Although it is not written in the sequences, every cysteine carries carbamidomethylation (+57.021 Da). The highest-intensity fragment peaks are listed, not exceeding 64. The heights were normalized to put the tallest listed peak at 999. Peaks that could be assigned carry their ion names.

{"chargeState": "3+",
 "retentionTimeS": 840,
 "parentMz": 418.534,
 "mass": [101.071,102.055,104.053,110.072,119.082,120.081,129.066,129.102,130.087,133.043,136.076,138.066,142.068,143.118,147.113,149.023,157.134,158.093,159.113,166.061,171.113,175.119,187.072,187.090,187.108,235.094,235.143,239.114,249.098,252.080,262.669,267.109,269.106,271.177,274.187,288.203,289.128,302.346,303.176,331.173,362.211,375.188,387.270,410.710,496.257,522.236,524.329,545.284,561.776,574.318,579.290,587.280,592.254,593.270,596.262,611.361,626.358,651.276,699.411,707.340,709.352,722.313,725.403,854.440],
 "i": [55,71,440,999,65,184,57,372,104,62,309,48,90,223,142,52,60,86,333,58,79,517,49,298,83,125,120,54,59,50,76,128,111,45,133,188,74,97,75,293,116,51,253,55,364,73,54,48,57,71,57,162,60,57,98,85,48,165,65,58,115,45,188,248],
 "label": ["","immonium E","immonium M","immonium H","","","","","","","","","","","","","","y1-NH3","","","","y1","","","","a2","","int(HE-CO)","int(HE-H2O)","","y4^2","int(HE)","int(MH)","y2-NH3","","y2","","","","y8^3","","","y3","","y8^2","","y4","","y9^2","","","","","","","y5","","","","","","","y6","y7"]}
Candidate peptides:
#1 MMHENSHVIR, high
PTMs: none
Calculated monoisotopic mass: 1252.5805 Da
Matched intensity: 49%

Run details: Species of origin: Giardia duodenalis assemblage B. The study tests how stable transfection with a plasmid expressing a foreign gene (E. coli glucuronidase A, GusA, with a puromycin resistance marker) changes the whole proteome of Giardia lamblia WBC6 trophozoites. Untransfected and GusA-transfected trophozoites were compared by label-free shotgun proteomics with three biological replicates each and three repeat injections. Sample details: strain: WBC6; material: trophozoites; genotype: wild type (untransfected); medium: modified TYI-S-33. Proteolytic enzyme: trypsin. Acquisition details: instrument Q Exactive HF, fragmentation HCD.